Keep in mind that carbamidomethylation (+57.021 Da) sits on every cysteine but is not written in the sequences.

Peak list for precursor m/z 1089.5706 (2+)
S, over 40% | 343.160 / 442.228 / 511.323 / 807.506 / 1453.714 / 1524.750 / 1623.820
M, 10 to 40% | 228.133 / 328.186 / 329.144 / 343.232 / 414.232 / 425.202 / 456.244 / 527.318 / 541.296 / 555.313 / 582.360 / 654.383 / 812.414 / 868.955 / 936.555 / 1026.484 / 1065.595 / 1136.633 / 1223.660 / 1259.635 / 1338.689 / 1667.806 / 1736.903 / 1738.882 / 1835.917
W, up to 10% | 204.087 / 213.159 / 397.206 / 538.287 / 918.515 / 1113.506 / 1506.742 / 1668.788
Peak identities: y3 +PVK at 343.232; y5 +PA at 511.323; y6 +A at 582.360; y8 +PK at 807.506; y9 +E at 936.555; y10 +E at 1065.595; y11 +A at 1136.633; y12 +S at 1223.660; y13 +D at 1338.689; y14 +D at 1453.714; y15 +A at 1524.750; y16 +V at 1623.820; y16++ at 812.414; y17 +I at 1736.903; y17++ at 868.955; b2 +LN at 228.133; b3 +D at 343.160; b4 +V at 442.228; b5 +I at 555.313; b6 +V at 654.383; b16 at 1667.806; y15-H2O at 1506.742; b4-NH3 at 425.202; b5-NH3 at 538.287; a4 at 414.232; a5 at 527.318; int(VI) at 213.159; int(DVI) at 328.186; int(NDV) at 329.144
Peptide call: LNDVIVADDSAEEPKAPAPVK - 99%
Monoisotopic mass: 2177.1216 Da | Share of listed intensity explained: 88% | Backbone bonds with an ion: 15 of 20 | Order not shown by the fragments: L1-N2, P14-K15, P17-A18, P19-K21

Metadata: Sample from Nasonia vitripennis. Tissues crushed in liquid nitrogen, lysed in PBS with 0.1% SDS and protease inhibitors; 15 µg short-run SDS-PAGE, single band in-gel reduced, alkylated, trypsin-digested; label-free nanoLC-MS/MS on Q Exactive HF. The proteins were cleaved with trypsin. The instrument in this experiment was Q Exactive HF.